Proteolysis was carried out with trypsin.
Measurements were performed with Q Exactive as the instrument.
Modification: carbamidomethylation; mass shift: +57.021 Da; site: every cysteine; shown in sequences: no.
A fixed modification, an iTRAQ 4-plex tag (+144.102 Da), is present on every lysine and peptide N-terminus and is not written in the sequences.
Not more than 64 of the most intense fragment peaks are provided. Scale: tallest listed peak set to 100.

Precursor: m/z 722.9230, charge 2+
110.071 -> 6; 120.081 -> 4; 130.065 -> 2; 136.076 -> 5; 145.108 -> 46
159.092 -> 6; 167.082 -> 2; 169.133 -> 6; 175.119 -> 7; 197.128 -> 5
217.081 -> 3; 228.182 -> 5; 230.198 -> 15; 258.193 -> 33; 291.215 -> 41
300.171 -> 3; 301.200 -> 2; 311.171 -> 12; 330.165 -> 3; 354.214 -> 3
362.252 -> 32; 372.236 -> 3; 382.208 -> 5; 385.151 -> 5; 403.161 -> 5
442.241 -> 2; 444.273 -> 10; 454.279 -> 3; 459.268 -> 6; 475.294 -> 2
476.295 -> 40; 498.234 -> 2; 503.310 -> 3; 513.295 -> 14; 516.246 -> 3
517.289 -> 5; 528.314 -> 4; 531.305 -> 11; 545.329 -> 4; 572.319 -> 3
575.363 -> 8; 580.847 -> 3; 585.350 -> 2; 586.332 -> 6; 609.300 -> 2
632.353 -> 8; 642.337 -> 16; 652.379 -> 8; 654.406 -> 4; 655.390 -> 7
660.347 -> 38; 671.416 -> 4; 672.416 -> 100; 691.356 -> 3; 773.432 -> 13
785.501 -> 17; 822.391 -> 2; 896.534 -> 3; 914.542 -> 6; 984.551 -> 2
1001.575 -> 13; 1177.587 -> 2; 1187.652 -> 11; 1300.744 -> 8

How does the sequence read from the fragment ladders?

Converting the precursor at m/z 722.9230 (2+) to neutral mass gives 1443.831 Da.

y series read C-terminus first; origin at water plus a proton (19.018):
y1 291.215: +272.197 = K(+144.10)
y2 362.252: +71.037 = A
y3 476.295: +114.043 = N
y4 575.363: +99.068 = V
y5 672.416: +97.053 = P
y6 785.501: +113.085 = L/I
y7 914.542: +129.041 = E
y8 1001.575: +87.033 = S
y9 1187.652: +186.077 = W
Remaining mass between the last y ion and MH+: 257.19 = L/I with the terminal +144.10

The b-ion series, read from the N-terminus, with a start of 1.007 (one proton):
b1 258.193: +257.186 = L/I with the terminal +144.10
b2 444.273: +186.080 = W
b3 531.305: +87.032 = S
b4 660.347: +129.042 = E
b5 773.432: +113.085 = L/I

Peptide matched to the spectrum: LWSELPVNAK, computed mass 1443.833 Da. Telling L from I takes more than these masses.

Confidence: 0.99
Annotation:
| m/z | ion |
|---|---|
| 672.416 | y5 |
| 145.108 | tag ion |
| 291.215 | y1 |
| 476.295 | y3 |
| 660.347 | b4 |
| 258.193 | b1 |
| 362.252 | y2 |
| 785.501 | y6 |
| 642.337 | b4-H2O |
| 230.198 | a1 |
| 513.295 | b3-H2O |
| 1001.575 | y8 |
| 773.432 | b5 |
| 311.171 | int(PVN) |
| 1187.652 | y9 |
| 531.305 | b3 |
| 444.273 | b2 |
| 575.363 | y4 |
| 632.353 | a4 |
| 655.390 | y5-NH3 |
| 169.133 | int(PV-CO) |
| 159.092 | W immonium |
| 459.268 | y3-NH3 |
| 914.542 | y7 |
| 385.151 | int(WSE-H2O) |
| 197.128 | int(PV) |
| 382.208 | int(PVNA) |
| 403.161 | int(WSE) |
| 330.165 | int(SEL) |
| 217.081 | int(SE) |
| 516.246 | int(WSEL) |
| 503.310 | a3 |
| 896.534 | y7-H2O |
| 984.551 | y8-NH3 |